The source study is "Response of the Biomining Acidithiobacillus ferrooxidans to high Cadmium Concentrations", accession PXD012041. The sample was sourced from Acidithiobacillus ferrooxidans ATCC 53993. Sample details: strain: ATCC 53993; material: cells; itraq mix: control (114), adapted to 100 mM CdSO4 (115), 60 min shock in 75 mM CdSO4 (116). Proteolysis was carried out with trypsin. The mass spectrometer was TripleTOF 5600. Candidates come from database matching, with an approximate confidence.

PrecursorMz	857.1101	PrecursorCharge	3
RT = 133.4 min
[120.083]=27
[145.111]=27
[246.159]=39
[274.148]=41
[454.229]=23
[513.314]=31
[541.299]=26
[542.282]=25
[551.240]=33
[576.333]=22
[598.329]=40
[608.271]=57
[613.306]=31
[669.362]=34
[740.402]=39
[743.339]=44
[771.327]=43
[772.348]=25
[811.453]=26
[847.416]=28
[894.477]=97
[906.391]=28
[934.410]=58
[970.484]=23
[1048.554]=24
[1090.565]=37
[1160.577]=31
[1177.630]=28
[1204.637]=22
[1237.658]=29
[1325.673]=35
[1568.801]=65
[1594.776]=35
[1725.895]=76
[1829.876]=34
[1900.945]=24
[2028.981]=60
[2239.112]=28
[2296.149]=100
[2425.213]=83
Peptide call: [iTRAQ4plex]-EGPLGAAAFNNEFGRPAIAGYFR [fairly high, 90%]
PTMs: an iTRAQ 4-plex tag on the N-terminus; Chemical formula: C115[13C]3H173N32[15N]O32; Precursor error: +3.5 ppm; Intensity explained: 52%; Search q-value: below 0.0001; From protein: Phosphoribosylformylglycinamidine synthase (purL, A0A2W1KFP2); Organism: Acidithiobacillus ferrooxidans
Fragment assignments: 120.083: imm(F) | 246.159: a1 | 274.148: b1 | 513.314: a4 | 541.299: b4 | 542.282: y4 | 598.329: b5 | 613.306: y5 | 669.362: b6 | 740.402: b7 | 811.453: b8 | 894.477: y8 | 970.484: b18-17(2+) | 1090.565: y10-17 | 1237.658: y11-17 | 1594.776: y14-17 | 1829.876: y16 | 1900.945: y17 | 2028.981: y19 | 2239.112: y21 | 2296.149: y22